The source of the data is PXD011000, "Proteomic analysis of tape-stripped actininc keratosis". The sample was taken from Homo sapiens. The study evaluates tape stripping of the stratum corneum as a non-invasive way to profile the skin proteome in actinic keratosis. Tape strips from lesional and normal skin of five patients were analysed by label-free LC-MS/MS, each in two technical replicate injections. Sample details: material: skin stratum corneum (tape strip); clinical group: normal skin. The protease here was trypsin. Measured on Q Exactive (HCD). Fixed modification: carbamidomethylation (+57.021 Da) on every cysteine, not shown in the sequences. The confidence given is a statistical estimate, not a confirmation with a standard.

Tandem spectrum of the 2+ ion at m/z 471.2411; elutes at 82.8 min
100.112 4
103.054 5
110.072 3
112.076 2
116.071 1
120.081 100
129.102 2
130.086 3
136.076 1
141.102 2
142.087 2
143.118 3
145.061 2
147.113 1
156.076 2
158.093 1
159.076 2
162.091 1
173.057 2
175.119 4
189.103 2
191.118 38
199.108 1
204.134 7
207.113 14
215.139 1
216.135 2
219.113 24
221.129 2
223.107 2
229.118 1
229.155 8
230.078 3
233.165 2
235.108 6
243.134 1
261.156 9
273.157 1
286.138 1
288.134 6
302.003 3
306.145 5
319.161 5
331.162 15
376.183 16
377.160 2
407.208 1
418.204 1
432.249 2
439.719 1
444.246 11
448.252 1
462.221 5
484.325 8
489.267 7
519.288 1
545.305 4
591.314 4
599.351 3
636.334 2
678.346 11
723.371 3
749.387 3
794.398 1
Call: FASFIDNK
Estimated probability: 99%
Mods: none; Elemental formula: C44H64N10O13; Theoretical neutral mass: 940.4654 Da; Backbone bonds with an ion: 7 of 7; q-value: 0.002; From protein: DENN domain-containing protein 5A (DENND5A, Q6IQ26); Measured neutral mass: 940.468 Da; Cleavage: one end was not made by the enzyme
Annotation:
120.081  imm F
129.102  y1-H2O
130.086  y1-NH3
147.113  y1
159.076  int. AS
191.118  a2
207.113  int. SF-CO
219.113  b2
229.118  int. ID
230.078  int. DN
235.108  int. SF
261.156  y2
288.134  b3-H2O
306.145  b3
376.183  y3
489.267  y4
636.334  y5
723.371  y6
794.398  y7